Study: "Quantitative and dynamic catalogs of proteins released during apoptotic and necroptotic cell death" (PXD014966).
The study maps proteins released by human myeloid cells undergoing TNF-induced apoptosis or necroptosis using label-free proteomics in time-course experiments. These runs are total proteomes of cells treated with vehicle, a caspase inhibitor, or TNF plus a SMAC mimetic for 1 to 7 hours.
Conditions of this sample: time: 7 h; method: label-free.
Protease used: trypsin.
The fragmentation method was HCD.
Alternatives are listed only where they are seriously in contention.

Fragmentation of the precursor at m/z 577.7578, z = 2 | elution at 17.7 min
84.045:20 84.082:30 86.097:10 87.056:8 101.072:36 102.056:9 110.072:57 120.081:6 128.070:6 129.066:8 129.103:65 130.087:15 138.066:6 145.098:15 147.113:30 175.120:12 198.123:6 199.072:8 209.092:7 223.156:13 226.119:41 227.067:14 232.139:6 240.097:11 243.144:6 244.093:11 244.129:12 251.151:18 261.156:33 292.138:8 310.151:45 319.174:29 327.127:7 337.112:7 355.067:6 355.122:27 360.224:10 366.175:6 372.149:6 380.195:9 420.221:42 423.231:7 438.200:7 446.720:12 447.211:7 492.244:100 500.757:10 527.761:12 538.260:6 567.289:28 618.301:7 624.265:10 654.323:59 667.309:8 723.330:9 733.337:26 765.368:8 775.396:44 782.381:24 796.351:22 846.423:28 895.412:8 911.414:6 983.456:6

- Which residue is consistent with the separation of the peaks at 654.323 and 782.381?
  The step is 128.058; glutamine (Q) has residue mass 128.059 and matches it.

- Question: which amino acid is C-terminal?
  Arginine (R).

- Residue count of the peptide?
  Number of residues: 10.

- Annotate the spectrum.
  84.045 = E-18 immonium | 101.072 = Q immonium | 102.056 = a1 | 120.081 = F immonium | 175.120 = y1 | 227.067 = b2-18 | 319.174 = y3 | 355.122 = b3-18 | 420.221 = y4 | 446.720 = y8-18(2+) | 447.211 = y8-17(2+) | 567.289 = y5 | 654.323 = y6 | 782.381 = y7

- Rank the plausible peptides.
  EDQQSFTGSR - secure
Probable second peptide in the scan: TAHLDEEVNK (2+, m/z 578.29): 147.113 = y1 | 261.156 = y2 | 310.151 = b3 | 360.224 = y3 | 538.260 = b5 | 667.309 = b6 | 733.337 = y6 | 796.351 = b7 | 846.423 = y7 | 895.412 = b8